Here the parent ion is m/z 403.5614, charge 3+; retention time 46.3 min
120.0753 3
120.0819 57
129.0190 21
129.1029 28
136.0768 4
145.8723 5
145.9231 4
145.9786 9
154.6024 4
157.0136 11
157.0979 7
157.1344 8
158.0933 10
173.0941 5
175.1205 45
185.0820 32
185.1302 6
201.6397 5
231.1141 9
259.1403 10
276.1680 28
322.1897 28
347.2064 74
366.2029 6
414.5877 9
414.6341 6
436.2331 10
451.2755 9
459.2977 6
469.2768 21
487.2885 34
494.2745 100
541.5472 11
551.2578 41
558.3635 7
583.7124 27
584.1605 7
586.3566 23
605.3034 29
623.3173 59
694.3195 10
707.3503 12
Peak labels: 175.12: y1 +R; 276.17: y2 +T; 347.21: y3 +A; 494.27: y4 +F; 623.32: y5 +E; 487.29: b5; 586.36: b6 +V; 158.09: y1-NH3; 259.14: y2-NH3; 605.30: y5-H2O; 469.28: b5-H2O; 459.30: a5; 558.36: a6; 129.10: internal-GV-CO; 157.10: internal-GV; 173.09: internal-AT; 120.08: imm. F
Matches:
* KSTIGVEFATR (prob. 99%)
Modified residues: none
Chemical formula: C53H89N15O17
Calculated monoisotopic mass: 1207.6561 Da
Mass error: +5.2 ppm
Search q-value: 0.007
Peptide ends: one end was not made by the enzyme

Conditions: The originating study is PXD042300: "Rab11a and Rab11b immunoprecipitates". Sample organism: Homo sapiens. Sample conditions: strain: HEK293T; material: cell lysate immunoprecipitate; genotype: transient overexpression of 3xFLAG-RAB11B; treatment: pull-down bait: FLAG-RAB11B; extract: anti-FLAG M2 immunoprecipitate, SDS-PAGE in-gel trypsin digest. The protease here was trypsin. Run on Q Exactive HF, fragmented with HCD.